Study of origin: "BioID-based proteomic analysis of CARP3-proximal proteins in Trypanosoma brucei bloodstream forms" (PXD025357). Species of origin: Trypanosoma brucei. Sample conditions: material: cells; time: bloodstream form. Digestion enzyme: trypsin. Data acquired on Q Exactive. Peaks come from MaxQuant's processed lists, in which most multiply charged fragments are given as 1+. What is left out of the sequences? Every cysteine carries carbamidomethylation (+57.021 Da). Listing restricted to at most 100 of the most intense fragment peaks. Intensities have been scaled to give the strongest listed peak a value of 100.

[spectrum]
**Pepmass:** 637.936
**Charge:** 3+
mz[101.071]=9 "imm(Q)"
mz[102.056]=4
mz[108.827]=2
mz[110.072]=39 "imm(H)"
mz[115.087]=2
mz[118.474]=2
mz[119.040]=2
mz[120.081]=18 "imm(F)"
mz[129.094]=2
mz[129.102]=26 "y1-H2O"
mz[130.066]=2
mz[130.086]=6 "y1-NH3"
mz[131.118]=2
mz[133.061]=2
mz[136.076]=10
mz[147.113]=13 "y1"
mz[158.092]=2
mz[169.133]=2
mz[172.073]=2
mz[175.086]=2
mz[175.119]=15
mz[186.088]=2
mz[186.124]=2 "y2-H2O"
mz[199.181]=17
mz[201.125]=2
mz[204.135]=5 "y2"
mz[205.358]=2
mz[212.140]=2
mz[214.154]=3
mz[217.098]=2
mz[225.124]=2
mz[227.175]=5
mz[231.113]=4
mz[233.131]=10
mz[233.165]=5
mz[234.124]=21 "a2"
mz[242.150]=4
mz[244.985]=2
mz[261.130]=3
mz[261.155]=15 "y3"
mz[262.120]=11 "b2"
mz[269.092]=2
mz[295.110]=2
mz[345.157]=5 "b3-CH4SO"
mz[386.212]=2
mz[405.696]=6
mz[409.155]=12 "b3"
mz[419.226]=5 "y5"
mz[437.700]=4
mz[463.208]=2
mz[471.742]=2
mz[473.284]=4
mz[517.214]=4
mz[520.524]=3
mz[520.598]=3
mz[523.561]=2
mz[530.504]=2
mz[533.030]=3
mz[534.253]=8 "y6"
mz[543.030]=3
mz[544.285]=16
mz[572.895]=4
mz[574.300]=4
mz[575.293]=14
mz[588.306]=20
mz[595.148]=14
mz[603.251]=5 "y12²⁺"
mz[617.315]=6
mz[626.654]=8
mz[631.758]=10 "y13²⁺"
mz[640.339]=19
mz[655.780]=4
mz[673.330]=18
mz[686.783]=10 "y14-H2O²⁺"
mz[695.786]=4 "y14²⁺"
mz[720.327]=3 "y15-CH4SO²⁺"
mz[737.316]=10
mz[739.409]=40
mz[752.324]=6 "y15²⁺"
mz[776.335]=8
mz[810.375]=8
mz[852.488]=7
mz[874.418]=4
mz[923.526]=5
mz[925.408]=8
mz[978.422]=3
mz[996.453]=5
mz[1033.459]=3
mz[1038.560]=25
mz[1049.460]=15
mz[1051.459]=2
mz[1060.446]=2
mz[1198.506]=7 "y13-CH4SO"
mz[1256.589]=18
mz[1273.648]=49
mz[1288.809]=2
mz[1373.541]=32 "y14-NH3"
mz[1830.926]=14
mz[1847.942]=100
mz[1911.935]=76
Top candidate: NFM[Oxidation]IQGGDM[Oxidation]TNHDGTGGK, 0.99
Modified residues: oxidation on M3 and oxidation on M9 | Calculated mass: 1910.7887 Da | Cleavages seen: 10 of 17 | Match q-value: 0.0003 | Species: Trypanosoma brucei | Order taken from the database: N1-F2, G7-H12, G14-T15